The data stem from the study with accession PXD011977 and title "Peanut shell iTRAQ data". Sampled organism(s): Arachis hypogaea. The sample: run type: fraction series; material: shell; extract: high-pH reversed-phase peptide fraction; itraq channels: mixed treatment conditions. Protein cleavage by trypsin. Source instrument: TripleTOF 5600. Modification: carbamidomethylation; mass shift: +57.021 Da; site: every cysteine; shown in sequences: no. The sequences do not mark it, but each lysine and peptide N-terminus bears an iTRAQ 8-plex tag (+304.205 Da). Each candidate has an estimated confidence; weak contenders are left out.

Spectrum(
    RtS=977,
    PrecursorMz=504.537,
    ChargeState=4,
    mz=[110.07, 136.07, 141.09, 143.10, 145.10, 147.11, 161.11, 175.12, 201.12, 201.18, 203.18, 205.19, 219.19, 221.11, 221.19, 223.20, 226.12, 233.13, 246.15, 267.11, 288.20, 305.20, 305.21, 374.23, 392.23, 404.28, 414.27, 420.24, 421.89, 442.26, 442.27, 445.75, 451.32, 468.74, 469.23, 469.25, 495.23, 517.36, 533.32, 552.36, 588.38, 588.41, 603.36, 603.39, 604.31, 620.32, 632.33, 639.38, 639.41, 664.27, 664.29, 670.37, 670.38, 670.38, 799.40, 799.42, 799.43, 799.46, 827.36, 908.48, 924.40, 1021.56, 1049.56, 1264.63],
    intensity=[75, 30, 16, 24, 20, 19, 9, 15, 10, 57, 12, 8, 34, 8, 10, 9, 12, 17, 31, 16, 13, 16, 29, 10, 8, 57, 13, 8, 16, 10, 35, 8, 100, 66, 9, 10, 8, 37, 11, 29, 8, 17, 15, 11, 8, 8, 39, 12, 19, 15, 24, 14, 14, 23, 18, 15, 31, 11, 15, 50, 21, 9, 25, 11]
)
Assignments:
451.32 y1
552.36 y2
442.27 b1
670.38 b3
799.42 b4
468.74 b5++
1049.56 b6
632.33 b8++
421.89 b8+++
414.27 a1
110.07 H immonium
Best match: HLDEHLVDISTK
Probability correct: 0.99
Molecular formula: C75[13C]14H147N23[15N]2O27 | Theoretical neutral mass: 2014.1309 Da | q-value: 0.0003 | Residues whose order the peaks leave open: L2-D3, V7-D8, I9-S10